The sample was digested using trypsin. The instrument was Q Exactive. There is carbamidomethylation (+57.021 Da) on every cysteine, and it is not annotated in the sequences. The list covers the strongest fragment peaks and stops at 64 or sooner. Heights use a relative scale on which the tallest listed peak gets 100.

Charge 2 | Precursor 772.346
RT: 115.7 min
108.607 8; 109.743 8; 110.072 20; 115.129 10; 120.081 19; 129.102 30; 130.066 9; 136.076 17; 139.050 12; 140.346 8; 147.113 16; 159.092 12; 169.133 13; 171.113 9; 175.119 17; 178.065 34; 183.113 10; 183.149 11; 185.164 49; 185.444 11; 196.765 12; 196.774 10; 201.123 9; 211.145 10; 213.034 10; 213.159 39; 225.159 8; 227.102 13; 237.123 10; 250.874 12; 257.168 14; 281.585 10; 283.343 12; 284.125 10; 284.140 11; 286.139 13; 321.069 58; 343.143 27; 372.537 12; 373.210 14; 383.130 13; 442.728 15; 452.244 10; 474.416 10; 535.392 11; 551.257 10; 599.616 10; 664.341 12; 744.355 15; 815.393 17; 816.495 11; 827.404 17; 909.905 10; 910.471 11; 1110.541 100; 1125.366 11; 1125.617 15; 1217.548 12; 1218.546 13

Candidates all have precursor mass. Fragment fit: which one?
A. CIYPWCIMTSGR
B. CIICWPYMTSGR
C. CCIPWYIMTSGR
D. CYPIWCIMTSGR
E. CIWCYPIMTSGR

C, i.e. CCIPWYIMTSGR. b and y ions matched to peaks: 3 for A, 2 for B, 6 for C, 3 for D and 3 for E.

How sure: confident, 99%
Ion assignments:
mz,ion
136.076,imm. Y
159.092,imm. W
175.119,y1
321.069,b2
551.257,y5
664.341,y6
827.404,y7
1110.541,y9